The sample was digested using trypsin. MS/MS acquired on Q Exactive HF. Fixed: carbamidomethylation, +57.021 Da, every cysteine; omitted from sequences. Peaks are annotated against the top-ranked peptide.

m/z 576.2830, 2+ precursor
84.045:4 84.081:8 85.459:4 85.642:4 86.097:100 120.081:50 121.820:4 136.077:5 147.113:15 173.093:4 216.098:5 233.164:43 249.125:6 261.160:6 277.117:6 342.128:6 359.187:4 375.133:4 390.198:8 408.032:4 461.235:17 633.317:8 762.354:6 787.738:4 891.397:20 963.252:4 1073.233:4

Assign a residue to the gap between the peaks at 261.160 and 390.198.
The step is 129.038; glutamate (E) has residue mass 129.043 and matches it.

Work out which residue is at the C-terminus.
K = lysine.

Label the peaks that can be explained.
147.11	y1 +K
461.24	y4 +ANE
633.32	y6 +TA
891.40	y8 +EE
261.16	b2 +IF
390.20	b3 +E
762.35	b7
233.16	a2
173.09	int(TA)
277.12	int(FE)
84.05	imm E-H2O
84.08	imm K-NH3
86.10	imm L/I
120.08	imm F

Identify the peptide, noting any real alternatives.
{"IFEETAANEK": "99%"}

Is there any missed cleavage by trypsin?
None.

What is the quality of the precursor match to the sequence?
m/z (calc) = 576.2826; error = +0.7 ppm.

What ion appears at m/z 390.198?
m/z 390.198, ion b3, the first 3 residues (IFE), charge 1+.